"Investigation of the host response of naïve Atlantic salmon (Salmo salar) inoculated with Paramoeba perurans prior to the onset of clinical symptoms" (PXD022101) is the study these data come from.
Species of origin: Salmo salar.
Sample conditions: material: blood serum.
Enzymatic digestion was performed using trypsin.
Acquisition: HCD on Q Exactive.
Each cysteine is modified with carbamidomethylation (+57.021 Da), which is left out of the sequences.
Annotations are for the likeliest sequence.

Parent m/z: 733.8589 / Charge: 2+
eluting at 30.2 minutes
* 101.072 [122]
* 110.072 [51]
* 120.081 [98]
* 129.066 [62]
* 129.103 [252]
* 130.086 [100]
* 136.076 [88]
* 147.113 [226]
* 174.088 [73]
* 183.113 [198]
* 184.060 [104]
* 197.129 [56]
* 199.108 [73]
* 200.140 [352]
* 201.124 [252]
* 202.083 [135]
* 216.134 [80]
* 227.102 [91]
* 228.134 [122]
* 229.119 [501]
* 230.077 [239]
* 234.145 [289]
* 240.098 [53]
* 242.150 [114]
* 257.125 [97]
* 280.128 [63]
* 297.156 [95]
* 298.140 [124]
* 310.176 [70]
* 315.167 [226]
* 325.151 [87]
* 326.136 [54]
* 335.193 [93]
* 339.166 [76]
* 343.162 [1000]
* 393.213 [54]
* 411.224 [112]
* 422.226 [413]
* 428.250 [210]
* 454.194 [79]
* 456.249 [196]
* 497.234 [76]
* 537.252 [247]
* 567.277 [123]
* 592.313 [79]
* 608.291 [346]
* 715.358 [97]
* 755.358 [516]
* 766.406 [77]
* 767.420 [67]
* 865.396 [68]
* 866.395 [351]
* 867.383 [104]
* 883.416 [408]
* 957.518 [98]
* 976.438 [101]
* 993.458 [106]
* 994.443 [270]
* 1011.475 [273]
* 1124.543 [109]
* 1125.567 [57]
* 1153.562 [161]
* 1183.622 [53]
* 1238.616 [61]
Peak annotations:
147.113	y1
234.145	y2
335.193	y3
422.226	y4
537.252	y5
608.291	y6
755.358	y7
883.416	y8
1011.475	y9
229.119	b2
343.162	b3
456.249	b4
129.103	y1-H2O
130.086	y1-NH3
216.134	y2-H2O
866.395	y8-NH3
993.458	y9-H2O
994.443	y9-NH3
497.234	y9-H2O(2+)
325.151	b3-H2O
326.136	b3-NH3
567.277	b5-NH3
201.124	a2
315.167	a3
428.250	a4
200.140	internal NL-CO
202.083	internal DN-CO
228.134	internal NL
230.077	internal DN
242.150	internal LQ
257.125	internal QQ
101.072	Q immonium
120.081	F immonium
Rank 1: LDNLQQFADSTSK, probability 0.99
Molecular formula: C62H99N17O24
Matched intensity: 75%
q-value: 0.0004
Neutral mass: 1465.703 Da
Order not shown by the fragments: L1-D2